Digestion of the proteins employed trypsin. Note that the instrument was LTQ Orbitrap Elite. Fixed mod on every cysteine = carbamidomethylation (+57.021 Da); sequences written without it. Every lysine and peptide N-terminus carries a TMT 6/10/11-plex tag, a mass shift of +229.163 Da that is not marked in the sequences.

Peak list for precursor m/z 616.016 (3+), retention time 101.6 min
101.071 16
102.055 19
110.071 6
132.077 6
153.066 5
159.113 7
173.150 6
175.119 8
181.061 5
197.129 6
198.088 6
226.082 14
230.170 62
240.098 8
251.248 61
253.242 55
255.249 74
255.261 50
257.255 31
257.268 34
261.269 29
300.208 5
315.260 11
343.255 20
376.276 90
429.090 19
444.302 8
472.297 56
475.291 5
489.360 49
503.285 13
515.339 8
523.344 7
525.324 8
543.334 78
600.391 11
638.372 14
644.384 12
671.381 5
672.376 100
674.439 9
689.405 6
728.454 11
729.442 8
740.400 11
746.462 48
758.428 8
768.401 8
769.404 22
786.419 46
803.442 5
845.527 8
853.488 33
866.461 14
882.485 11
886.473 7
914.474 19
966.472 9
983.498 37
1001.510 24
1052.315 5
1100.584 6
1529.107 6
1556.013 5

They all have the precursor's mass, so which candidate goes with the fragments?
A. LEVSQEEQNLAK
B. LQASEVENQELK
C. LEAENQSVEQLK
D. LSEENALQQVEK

C
Ion types: b and y; matched: 4 for A, 6 for B, 12 for C and 2 for D.

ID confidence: 0.99
Peak labels: 672.376 = b4; 376.276 = y1; 543.334 = b3; 230.170 = intact tag; 472.297 = b2; 489.360 = y2; 746.462 = y4; 786.419 = b5; 983.498 = b7-H2O; 1001.510 = b7; 343.255 = b1; 102.055 = immonium E; 914.474 = b6; 101.071 = immonium Q; 644.384 = a4; 315.260 = a1; 600.391 = y3-NH3; 728.454 = y4-H2O; 515.339 = a3; 758.428 = a5; 845.527 = y5; 525.324 = b3-H2O; 444.302 = a2; 1100.584 = b8